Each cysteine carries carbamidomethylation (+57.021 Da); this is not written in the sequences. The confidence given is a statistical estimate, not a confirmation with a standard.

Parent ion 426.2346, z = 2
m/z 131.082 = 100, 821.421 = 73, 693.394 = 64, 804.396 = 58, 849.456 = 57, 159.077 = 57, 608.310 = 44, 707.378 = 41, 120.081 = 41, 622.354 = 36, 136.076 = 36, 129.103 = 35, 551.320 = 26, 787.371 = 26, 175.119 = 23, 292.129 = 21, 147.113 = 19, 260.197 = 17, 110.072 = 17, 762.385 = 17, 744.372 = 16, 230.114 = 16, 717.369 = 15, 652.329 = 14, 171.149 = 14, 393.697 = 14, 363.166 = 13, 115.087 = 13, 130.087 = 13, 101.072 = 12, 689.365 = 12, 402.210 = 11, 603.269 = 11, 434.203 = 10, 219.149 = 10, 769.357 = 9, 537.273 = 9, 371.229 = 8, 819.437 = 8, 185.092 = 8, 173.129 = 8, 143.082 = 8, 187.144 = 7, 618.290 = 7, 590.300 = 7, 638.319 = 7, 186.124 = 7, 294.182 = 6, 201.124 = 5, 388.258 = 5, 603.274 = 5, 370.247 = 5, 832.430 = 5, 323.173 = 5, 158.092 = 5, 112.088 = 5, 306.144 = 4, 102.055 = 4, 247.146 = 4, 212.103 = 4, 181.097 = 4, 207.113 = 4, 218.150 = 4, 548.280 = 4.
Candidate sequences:
#1 SAAAYQLK (confidence 0.99)
Mods: none | Calculated mass: 850.4549 Da | Precursor error: -0.3 ppm | Backbone bonds with an ion: 6 of 7 | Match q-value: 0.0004 | Measured neutral mass: 850.455 Da
Assignments: [(101.07, "immonium Q"), (129.10, "y1-H2O"), (130.09, "y1-NH3"), (131.08, "a2"), (136.08, "immonium Y"), (147.11, "y1"), (159.08, "b2"), (212.10, "b3-H2O"), (230.11, "b3"), (260.20, "y2"), (306.14, "AAY internal"), (363.17, "AYQ internal"), (370.25, "y3-H2O"), (371.23, "y3-NH3"), (388.26, "y3"), (434.20, "AAYQ internal"), (551.32, "y4"), (622.35, "y5"), (693.39, "y6")]

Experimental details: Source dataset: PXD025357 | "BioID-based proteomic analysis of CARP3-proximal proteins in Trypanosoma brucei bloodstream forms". The sample material stems from Trypanosoma brucei. Conditions of this sample: material: cells; time: bloodstream form. The enzyme used for digestion was trypsin. MS/MS acquired on Q Exactive. The peak lists were processed by MaxQuant, which moves fragments of known charge to their 1+ m/z.